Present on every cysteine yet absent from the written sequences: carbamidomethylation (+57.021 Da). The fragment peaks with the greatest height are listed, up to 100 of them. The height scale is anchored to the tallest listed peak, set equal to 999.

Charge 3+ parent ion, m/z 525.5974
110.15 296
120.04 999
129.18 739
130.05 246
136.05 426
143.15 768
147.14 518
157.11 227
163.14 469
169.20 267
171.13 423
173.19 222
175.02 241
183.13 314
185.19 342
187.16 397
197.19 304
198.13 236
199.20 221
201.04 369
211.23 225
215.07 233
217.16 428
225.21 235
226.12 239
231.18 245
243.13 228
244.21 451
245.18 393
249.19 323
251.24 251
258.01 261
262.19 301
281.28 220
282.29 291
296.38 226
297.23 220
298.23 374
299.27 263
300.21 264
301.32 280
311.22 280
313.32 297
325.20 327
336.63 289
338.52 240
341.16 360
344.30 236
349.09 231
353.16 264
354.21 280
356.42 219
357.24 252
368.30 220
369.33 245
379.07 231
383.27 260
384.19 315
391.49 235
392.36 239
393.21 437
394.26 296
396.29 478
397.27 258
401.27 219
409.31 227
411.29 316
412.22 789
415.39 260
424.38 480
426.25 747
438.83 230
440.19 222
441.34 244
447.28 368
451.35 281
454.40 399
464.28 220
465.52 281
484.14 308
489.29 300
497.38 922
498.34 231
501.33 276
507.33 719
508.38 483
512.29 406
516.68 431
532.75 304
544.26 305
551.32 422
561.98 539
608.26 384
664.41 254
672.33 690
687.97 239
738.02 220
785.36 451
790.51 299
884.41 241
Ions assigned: 120.04 = imm(F), 143.15 = a2, 672.33 = y5, 147.14 = y1, 785.36 = y6, 393.21 = y6²⁺, 171.13 = b2, 512.29 = y4, 447.28 = b4, 544.26 = b5, 532.75 = b9²⁺, 790.51 = b7, 300.21 = b3, 884.41 = y7
Top hit: GLEFPFVICFAM[+15.9949]K (0.99)
PTMs: oxidation on M12
Theoretical neutral mass: 1573.7673 Da
Precursor error: +2.0 ppm
Backbone bonds with an ion: 9 of 12
Measured neutral mass: 1573.770 Da

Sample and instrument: Sample source (organism): Salmonella phage SPN3US. The sample: material: cells; medium: M9CA medium with glucose. The digestion used trypsin. The spectra were recorded on Orbitrap Fusion Lumos. Fragment tolerance: 0.5 m/z.